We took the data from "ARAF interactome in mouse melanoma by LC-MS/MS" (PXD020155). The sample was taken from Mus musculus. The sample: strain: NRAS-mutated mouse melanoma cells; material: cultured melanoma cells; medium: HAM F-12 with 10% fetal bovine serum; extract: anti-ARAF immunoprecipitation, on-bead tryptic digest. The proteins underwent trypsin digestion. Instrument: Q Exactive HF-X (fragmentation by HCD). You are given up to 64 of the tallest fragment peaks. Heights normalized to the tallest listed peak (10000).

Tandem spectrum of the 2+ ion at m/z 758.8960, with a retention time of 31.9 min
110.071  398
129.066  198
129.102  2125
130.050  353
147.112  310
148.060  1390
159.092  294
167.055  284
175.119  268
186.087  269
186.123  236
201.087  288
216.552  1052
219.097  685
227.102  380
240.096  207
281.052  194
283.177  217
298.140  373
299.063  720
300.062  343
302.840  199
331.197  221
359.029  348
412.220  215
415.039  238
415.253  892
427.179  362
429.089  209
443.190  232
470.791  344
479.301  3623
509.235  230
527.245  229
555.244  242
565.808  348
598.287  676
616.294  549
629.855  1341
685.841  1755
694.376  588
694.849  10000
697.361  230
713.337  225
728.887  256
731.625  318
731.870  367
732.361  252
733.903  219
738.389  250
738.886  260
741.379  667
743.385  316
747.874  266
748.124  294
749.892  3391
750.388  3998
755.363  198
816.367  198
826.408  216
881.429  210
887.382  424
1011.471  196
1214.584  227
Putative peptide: EEWDARQSVIRK
ID confidence: very likely
PTMs: none
Mass error: -1.3 ppm
Intensity explained: 39%
From protein: ADP-ribosylation factor-like protein 6-interacting protein 4 (Arl6ip4, Q9JM93)
Protein positions: 167-178
Species: Mus musculus
Neutral mass: 1515.777 Da
Order not fixed by the main ion series: W3-D4, A5-I10
Matched peaks:
110.071  398 (none)
129.066  198 (none)
129.102  2125 (y1-18)
130.050  353 (none)
147.112  310 (y1)
148.060  1390 (none)
159.092  294 (immonium W)
167.055  284 (none)
175.119  268 (none)
186.087  269 (none)
186.123  236 (none)
201.087  288 (none)
216.552  1052 (none)
219.097  685 (none)
227.102  380 (none)
240.096  207 (none)
281.052  194 (none)
283.177  217 (none)
298.140  373 (none)
299.063  720 (none)
300.062  343 (none)
302.840  199 (none)
331.197  221 (none)
359.029  348 (none)
412.220  215 (none)
415.039  238 (none)
415.253  892 (none)
427.179  362 (none)
429.089  209 (none)
443.190  232 (none)
470.791  344 (y8-17^2)
479.301  3623 (y8^2)
509.235  230 (none)
527.245  229 (none)
555.244  242 (none)
565.808  348 (none)
598.287  676 (none)
616.294  549 (none)
629.855  1341 (y10^2)
685.841  1755 (b11^2)
694.376  588 (y11^2)
694.849  10000 (none)
697.361  230 (none)
713.337  225 (none)
728.887  256 (none)
731.625  318 (none)
731.870  367 (none)
732.361  252 (none)
733.903  219 (none)
738.389  250 (none)
738.886  260 (none)
741.379  667 (none)
743.385  316 (none)
747.874  266 (none)
748.124  294 (none)
749.892  3391 (p-18^2)
750.388  3998 (p-17^2)
755.363  198 (none)
816.367  198 (none)
826.408  216 (none)
881.429  210 (none)
887.382  424 (none)
1011.471  196 (none)
1214.584  227 (b10)